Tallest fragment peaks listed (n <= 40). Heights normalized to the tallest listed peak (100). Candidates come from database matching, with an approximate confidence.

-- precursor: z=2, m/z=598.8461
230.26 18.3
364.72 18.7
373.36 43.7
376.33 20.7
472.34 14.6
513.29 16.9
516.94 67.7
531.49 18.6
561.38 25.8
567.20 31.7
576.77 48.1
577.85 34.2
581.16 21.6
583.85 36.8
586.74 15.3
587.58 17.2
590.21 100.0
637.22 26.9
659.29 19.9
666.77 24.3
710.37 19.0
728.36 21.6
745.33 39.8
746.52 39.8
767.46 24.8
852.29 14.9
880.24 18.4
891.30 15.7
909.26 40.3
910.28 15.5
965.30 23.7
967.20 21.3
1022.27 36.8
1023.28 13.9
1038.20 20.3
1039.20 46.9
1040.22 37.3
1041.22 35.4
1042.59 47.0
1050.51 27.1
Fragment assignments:
m/z 767.46: y6+
m/z 531.49: b3+
m/z 659.29: b4+
m/z 513.29: b3-H2O+
m/z 728.36: b5-H2O+
m/z 590.21: precursor-H2O++
Hits:
- [TMT6plex]-SLTQSYLR [almost certain]
Monoisotopic mass: 1195.6764 Da
Intensity explained: 17%
Measured neutral mass: 1195.678 Da

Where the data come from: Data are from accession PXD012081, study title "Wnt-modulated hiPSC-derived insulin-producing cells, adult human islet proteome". This one is from Homo sapiens. The sample: run type: fraction series; material: hiPSC-derived pancreatic endocrine cells and adult pancreatic islets (mixed in TMT pool); extract: basic pH reversed-phase peptide fraction. Digest: trypsin. Fragmentation was carried out by CID, with Orbitrap Fusion as the instrument. The fragment scans are low resolution (about ±0.5 m/z).